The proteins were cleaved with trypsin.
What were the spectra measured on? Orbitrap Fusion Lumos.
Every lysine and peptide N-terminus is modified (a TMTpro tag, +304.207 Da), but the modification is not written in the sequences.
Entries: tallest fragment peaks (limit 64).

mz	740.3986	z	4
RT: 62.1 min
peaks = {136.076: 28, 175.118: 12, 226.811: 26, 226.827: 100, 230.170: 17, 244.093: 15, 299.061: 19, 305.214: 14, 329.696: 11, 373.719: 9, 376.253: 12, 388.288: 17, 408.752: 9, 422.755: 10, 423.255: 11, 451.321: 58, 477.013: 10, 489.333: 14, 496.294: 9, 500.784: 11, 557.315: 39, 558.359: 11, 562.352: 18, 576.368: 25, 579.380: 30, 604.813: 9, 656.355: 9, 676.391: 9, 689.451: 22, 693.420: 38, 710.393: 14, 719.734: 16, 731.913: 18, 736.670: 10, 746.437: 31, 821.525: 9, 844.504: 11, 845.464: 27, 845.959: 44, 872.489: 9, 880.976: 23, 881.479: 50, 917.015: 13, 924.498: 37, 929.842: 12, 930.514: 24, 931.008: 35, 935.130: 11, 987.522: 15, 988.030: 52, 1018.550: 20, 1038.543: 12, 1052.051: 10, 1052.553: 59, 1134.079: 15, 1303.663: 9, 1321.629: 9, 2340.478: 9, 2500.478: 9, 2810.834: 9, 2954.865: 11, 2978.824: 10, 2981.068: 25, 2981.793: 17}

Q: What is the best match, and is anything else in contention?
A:
1. AISLSGEAQSGRIDAVNEYNQK	99%

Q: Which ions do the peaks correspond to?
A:
y_1 451.321
y_2 579.380
y_3 693.420
b_1 376.253
b_2 489.333
b_3 576.368
b_4 689.451
b_14^2+ 845.464
b_15^2+ 880.976
b_16^2+ 930.514
b_17^2+ 987.522
b_18^2+ 1052.051
y_2-NH3 562.352
y_3-NH3 676.391
b_3-H2O 558.359
immonium Y 136.076
cleaved tag 305.214
b_14^2+ iso1 845.959
b_16^2+ iso1 931.008

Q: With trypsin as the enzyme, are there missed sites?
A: Number missed: 1, directly after R12.

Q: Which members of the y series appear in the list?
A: y1, y2 and y3.

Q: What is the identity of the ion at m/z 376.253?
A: Peak m/z 376.253 -> b_1: the first residue (A), charge 1+.

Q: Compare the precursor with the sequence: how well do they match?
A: Calculation gives m/z 740.3999, hence an error of -1.7 ppm.